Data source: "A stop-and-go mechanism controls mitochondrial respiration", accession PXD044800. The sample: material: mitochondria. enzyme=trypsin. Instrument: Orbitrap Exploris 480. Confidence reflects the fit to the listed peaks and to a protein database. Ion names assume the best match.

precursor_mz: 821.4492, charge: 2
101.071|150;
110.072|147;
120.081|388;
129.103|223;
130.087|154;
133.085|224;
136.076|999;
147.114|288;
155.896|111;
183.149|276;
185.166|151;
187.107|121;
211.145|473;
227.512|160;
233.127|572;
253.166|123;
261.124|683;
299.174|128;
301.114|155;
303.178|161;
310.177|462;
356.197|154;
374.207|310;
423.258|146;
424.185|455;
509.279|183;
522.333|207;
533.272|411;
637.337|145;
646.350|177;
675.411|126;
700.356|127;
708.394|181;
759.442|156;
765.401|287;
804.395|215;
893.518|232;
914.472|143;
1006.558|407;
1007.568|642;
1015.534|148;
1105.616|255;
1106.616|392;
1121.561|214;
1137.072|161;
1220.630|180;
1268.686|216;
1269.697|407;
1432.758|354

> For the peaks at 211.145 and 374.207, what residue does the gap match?
The peaks are 163.062 apart, matching tyrosine (Y) with residue mass 163.063.

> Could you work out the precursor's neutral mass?
Taking the proton mass 1.00728 off the m/z and then multiplying by 2 gives 1640.884 Da.

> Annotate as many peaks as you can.
147.114 y1 +K; 310.177 y2 +Y; 423.258 y3 +L; 522.333 y4 +V; 708.394 y6 +AD; 1006.558 y9 +NAL; 1105.616 y10 +V; 1268.686 y11 +Y; 211.145 b2 +LP; 374.207 b3 +Y; 129.103 y1-H2O; 130.087 y1-NH3; 356.197 b3-H2O; 804.395 b7-NH3; 183.149 a2; 299.174 internal NAL; 424.185 internal PYY; 136.076 Y immonium

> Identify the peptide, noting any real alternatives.
1. LPYYVNALADVLYK	99%

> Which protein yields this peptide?
Cytochrome b-c1 complex subunit 2, mitochondrial (QCR2, P07257), residues 98 to 111.